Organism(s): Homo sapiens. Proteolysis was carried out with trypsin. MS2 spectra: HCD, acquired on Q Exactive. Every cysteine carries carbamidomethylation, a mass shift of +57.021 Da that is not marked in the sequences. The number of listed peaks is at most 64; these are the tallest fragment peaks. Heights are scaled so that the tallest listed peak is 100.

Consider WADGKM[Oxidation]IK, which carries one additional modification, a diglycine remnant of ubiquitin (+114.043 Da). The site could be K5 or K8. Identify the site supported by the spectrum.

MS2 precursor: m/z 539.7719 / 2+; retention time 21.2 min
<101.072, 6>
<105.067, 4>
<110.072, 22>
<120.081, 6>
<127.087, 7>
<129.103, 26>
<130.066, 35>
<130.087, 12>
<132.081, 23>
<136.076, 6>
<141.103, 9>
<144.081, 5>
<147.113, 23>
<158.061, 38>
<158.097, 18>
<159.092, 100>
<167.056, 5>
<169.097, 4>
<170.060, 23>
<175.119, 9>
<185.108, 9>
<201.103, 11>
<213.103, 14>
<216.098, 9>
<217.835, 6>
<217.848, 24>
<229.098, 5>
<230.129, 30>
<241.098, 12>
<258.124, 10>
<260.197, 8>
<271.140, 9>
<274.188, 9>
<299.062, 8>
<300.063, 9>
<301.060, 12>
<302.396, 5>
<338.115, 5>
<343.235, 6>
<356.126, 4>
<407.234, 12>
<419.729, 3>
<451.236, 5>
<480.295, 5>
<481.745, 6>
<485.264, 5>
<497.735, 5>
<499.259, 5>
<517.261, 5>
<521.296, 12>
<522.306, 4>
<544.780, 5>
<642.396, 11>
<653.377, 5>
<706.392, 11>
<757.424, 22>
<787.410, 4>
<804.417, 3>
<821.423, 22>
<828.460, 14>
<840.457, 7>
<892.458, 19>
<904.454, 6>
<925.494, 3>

It sits on K5: WADGK[GG]M[Oxidation]IK. The assignment to K5 agrees with y1 at 147.113, y2 at 260.197 and y3 at 407.234, while the assignment to K8 does not.

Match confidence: 99%
Labelled peaks:
147.113,y1
260.197,y2
407.234,y3
706.392,y5
821.423,y6
892.458,y7
258.124,b2
129.103,y1-18
130.087,y1-17
343.235,y3-64
642.396,y5-64
757.424,y6-64
828.460,y7-64
230.129,a2
159.092,imm. W